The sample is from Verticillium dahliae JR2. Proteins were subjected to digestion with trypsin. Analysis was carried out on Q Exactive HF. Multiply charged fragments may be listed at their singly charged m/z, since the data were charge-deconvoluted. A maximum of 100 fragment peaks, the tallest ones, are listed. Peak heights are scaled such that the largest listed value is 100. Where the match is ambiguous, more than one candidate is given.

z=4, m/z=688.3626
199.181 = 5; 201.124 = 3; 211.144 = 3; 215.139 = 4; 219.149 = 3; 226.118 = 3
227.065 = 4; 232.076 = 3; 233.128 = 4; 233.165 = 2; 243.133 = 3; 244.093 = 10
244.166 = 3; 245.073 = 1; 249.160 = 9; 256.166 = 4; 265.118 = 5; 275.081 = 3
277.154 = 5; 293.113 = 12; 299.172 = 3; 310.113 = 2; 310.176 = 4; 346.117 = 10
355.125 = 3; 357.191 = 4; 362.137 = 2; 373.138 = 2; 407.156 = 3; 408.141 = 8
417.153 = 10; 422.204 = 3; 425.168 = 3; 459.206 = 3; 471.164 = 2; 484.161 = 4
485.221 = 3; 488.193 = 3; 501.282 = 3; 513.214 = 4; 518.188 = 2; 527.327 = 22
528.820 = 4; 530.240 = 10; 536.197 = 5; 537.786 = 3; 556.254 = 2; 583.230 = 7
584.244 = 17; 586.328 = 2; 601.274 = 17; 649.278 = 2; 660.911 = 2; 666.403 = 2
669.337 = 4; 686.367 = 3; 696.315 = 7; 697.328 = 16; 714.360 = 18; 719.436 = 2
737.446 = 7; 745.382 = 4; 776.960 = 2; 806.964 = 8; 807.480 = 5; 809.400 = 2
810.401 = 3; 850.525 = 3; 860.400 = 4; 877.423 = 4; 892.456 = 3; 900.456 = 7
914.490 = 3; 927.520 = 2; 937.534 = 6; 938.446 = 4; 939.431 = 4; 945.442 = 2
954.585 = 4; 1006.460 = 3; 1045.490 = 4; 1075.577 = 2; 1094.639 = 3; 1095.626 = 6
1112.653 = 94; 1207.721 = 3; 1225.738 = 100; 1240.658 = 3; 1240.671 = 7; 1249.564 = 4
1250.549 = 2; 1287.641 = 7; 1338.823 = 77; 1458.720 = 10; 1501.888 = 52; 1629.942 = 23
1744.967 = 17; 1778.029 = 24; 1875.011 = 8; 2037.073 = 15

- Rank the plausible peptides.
  * AIAC[+57.0215]NAIYEDQYLLGTSLARPAIAR - 99%

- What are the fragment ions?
  y5	527.327
y9	954.585
y11	1112.653
y12	1225.738
y13	1338.823
y14	1501.888
y15	1629.942
y16	1744.967
y18	2037.073
y19++	1075.577
b3	256.166
b5	530.240
b6	601.274
b7	714.360
b8	877.423
b9	1006.460
b11	1249.564
y6-NH3	666.403
y7-NH3	737.446
y8-NH3	850.525
y11-H2O	1094.639
y11-NH3	1095.626
y12-H2O	1207.721
y13-H2O++	660.911
y15-NH3++	806.964
b5-NH3	513.214
b6-NH3	584.244
b7-NH3	697.328
b8-NH3	860.400
a7	686.367
internal SL	201.124
internal AC[+57.0215]	232.076
internal DQ	244.093
internal IY-CO	249.160
internal YE-CO	265.118
internal C[+57.0215]N	275.081
internal IY	277.154
internal YE	293.113
internal NAI	299.172
internal AC[+57.0215]N	346.117
internal EDQ-H2O	355.125
internal EDQ	373.138
internal DQY	407.156
internal YED	408.141
internal AC[+57.0215]NA	417.153
internal YEDQ	536.197

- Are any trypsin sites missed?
  No.